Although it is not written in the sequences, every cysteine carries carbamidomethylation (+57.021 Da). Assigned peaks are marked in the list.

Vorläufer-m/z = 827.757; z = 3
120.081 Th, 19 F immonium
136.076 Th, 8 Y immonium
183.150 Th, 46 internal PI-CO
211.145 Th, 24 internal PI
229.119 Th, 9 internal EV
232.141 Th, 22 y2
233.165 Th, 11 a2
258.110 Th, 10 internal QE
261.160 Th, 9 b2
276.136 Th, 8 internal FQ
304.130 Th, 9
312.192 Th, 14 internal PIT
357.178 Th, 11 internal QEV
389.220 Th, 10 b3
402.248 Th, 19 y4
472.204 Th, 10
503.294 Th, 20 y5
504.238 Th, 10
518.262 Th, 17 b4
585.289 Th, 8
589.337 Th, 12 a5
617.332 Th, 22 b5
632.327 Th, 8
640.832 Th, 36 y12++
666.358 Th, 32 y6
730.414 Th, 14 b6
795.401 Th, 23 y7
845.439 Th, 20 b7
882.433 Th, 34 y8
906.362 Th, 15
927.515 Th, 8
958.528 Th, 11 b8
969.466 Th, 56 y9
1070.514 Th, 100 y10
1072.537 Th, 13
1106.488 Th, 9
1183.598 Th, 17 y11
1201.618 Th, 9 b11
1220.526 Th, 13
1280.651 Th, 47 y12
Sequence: IFQEVIDLGGEPITSSEYTGIGR, 99%
Monoisotopic mass: 2480.2435 Da
Protein match: Alpha-amylase (amy2a, Q6P5J0)
Residues: 245-267
Taxon: Danio rerio
Precursor neutral mass: 2480.249 Da

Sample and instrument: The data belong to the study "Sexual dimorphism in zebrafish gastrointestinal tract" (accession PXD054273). The sample was sourced from Danio rerio. Conditions of this sample: material: gastrointestinal tract. Digestion of the proteins employed trypsin. Fragmentation was carried out by HCD, with Q Exactive HF as the instrument.